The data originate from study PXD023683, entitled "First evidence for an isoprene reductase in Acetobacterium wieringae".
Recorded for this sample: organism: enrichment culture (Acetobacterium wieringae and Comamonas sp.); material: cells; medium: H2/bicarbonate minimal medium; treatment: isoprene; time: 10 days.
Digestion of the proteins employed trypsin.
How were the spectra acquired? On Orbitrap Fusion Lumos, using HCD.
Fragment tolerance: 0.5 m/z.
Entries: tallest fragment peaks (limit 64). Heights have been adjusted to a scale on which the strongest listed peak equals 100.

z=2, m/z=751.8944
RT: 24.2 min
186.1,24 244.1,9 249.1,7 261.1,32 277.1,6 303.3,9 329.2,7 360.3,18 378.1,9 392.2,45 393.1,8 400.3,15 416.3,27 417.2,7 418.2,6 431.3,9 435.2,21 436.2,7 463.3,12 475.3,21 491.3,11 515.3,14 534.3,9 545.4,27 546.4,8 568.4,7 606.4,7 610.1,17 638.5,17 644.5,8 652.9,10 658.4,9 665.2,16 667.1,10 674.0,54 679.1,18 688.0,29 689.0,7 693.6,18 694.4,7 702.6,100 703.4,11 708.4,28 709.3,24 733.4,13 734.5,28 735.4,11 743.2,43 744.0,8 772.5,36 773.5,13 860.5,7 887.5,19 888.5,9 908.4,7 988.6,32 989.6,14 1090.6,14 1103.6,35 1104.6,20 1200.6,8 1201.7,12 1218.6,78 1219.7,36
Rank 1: VGKDDTDNLEIRK
Posterior probability: 99%
Competing matches: nothing close
Mass error: +0.4 ppm | Share of listed intensity explained: 54% | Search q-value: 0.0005 | Measured neutral mass: 1501.774 Da
Ions assigned: 303.3 y2, 400.3 b4, 416.3 y3, 417.2 y3 13C, 515.3 b5, 545.4 y4, 546.4 y4 13C, 610.1 y10++, 658.4 y5, 674.0 y11++, 679.1 b12++, 702.6 y12++, 743.2 precursor-H2O++, 772.5 y6, 773.5 y6 13C, 887.5 y7, 888.5 y7 13C, 988.6 y8, 989.6 y8 13C, 1103.6 y9, 1104.6 y9 13C, 1200.6 b11, 1218.6 y10, 1219.7 y10 13C